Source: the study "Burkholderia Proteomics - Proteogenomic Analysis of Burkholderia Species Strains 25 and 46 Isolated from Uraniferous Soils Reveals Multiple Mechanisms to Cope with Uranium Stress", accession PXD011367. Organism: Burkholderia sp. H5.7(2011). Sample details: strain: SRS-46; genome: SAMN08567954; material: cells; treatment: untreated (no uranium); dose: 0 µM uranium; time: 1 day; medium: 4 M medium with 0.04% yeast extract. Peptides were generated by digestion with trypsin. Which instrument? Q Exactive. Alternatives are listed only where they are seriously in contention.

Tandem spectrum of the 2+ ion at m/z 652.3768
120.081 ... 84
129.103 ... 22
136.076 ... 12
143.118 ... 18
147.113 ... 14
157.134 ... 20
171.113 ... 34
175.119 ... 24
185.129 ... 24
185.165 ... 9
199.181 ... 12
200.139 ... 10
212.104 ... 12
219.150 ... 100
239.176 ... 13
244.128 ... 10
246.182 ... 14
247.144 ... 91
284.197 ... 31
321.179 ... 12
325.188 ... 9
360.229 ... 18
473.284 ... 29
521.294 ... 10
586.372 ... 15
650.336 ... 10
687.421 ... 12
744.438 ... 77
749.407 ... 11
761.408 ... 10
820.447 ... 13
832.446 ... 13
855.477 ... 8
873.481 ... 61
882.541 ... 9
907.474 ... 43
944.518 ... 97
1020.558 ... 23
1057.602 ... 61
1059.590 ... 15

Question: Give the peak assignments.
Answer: {"a2": 219.150, "y9": 944.518, "b2": 247.144, "imm F": 120.081, "y7": 744.438, "y10": 1057.602, "y8": 873.481, "internal IG": 171.113, "internal VIA": 284.197, "y4": 473.284, "internal IA": 185.129, "y1": 175.119, "internal IA-CO": 157.134, "b3": 360.229, "internal IG-CO": 143.118, "y5": 586.372, "y6": 687.421, "y8-H2O": 855.477}

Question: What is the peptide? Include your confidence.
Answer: FVIAEGTIGQIR
Reliability: 99%
Other candidates: none found

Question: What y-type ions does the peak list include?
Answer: y1, y4, y5, y6, y7, y8, y9 and y10.

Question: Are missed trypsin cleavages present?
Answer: Zero missed sites.

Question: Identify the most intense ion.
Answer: The peak at m/z 219.150 belongs to a2, i.e. the first 2 residues (FV), charge 1+, minus CO.

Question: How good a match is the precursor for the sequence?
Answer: The computed m/z is 652.3721; the error is therefore +7.3 ppm.